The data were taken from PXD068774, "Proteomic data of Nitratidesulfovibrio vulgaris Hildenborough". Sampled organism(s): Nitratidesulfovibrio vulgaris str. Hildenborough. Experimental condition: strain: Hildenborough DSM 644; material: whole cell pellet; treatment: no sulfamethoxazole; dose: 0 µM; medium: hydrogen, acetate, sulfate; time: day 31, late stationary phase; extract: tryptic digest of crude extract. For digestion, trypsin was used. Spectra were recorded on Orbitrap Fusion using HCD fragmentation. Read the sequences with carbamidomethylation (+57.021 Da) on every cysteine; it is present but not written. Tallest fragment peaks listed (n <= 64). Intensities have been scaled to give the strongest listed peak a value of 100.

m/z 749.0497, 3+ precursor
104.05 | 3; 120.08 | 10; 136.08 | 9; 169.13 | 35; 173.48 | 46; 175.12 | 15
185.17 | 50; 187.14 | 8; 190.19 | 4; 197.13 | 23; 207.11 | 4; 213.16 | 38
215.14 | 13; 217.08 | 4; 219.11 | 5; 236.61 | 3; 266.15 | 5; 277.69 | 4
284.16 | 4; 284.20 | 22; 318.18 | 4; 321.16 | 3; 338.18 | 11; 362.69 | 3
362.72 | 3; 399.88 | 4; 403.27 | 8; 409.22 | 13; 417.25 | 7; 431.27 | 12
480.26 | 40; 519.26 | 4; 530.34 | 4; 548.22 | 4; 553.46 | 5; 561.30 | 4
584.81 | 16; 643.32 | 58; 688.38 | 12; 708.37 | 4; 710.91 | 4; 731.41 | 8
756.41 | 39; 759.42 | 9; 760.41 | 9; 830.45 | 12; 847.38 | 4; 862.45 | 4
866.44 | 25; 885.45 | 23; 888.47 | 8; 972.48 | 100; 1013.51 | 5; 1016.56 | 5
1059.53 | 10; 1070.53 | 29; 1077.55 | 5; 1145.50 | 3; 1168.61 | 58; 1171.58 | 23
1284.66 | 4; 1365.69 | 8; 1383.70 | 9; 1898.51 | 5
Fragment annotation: 104.05 is Imm-M, 120.08 is Imm-F, 136.08 is Imm-Y, 169.13 is PV-CO internal, 175.12 is y1+, 185.17 is a2+, 197.13 is PV internal, 213.16 is b2+, 217.08 is SE internal, 219.11 is AF internal, 266.15 is PVS-H2O internal, 284.16 is PVS internal, 284.20 is b3+, 318.18 is AFV internal, 321.16 is y2-NH3+, 338.18 is y2+, 403.27 is a4+, 409.22 is y3+, 431.27 is b4+, 480.26 is y4+, 530.34 is b5+, 584.81 is y10++, 643.32 is y5+, 731.41 is b7+, 756.41 is y6+, 862.45 is b8+, 885.45 is y7+, 972.48 is y8+, 1059.53 is b11-H2O+, 1077.55 is b11+, 1168.61 is y10+, 1365.69 is y13-H2O+, 1383.70 is y13+
Peptide matches: {"VIAFVNSMGGTPVSELYAAYR": "99%"}
PTMs: none
Chemical formula: C102H157N25O30S
Precursor mass error: +1.1 ppm
Intensity explained: 70%
Bonds covered: 15 of 20
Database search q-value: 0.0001
Protein match: phosphoenolpyruvate--glycerone phosphotransferase (DVU_0979, Q72DF0)
Stretches of unproven order: V1-I2, N6-S7, G9-T11, P12-V13
Apparently also in the isolation window: LTLTGFGTFAVESR/2 at m/z 749.90, with 215.14 is b2+, 561.30 is y5+, 708.37 is y6+, 866.44 is y8+, 1013.51 is y9+, 1070.53 is y10+, 1171.58 is y11+, 1284.66 is y12+